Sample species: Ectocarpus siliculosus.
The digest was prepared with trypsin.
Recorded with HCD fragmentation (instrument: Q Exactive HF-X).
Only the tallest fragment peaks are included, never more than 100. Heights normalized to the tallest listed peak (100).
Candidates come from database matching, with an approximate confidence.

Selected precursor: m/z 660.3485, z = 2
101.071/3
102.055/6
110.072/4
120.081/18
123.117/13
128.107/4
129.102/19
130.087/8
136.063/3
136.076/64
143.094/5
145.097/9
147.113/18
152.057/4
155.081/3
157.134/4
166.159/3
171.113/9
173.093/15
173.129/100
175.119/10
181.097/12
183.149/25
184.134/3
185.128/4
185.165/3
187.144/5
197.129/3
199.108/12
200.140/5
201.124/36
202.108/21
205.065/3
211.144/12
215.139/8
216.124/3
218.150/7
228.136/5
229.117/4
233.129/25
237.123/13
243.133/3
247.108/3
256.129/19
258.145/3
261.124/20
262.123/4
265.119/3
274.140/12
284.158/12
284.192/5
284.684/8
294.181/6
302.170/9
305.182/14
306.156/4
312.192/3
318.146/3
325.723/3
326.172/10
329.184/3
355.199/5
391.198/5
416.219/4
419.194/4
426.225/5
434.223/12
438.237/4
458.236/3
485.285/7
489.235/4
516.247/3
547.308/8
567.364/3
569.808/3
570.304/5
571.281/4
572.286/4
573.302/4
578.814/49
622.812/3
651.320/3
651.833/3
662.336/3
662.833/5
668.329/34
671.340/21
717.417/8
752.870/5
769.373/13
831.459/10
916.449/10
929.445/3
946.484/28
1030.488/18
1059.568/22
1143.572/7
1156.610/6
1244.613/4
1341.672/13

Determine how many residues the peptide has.
Its length is 12 residues.

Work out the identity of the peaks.
102.055 (Imm-E) | 129.102 (y(1)-18) | 130.087 (y(1)-17) | 136.076 (Imm-Y) | 147.113 (y(1)) | 200.140 (y(2)-18) | 201.124 (y(2)-17) | 218.150 (y(2)) | 233.129 (a(2)) | 261.124 (b(2)) | 305.182 (y(3)) | 326.172 (internal-PLD) | 434.223 (y(4)) | 489.235 (b(4)) | 547.308 (y(5)) | 569.808 (y(11)-18(2+)) | 570.304 (y(11)-17(2+)) | 578.814 (y(11)(2+)) | 651.833 (prec-17(2+)) | 717.417 (y(7)) | 831.459 (y(8)) | 946.484 (y(9)) | 1059.568 (y(10))

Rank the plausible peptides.
  YPLDNGLLESAK	0.99
Likely interfering peptide: SITATYPTLNFTPHQMR (3+), giving 175.119 (y(1)) | 302.170 (b(3)) | 571.281 (y(4)) | 668.329 (y(5)) | 769.373 (y(6)) | 916.449 (y(7)) | 1030.488 (y(8)) | 1143.572 (y(9)) | 1244.613 (y(10)) | 1341.672 (y(11))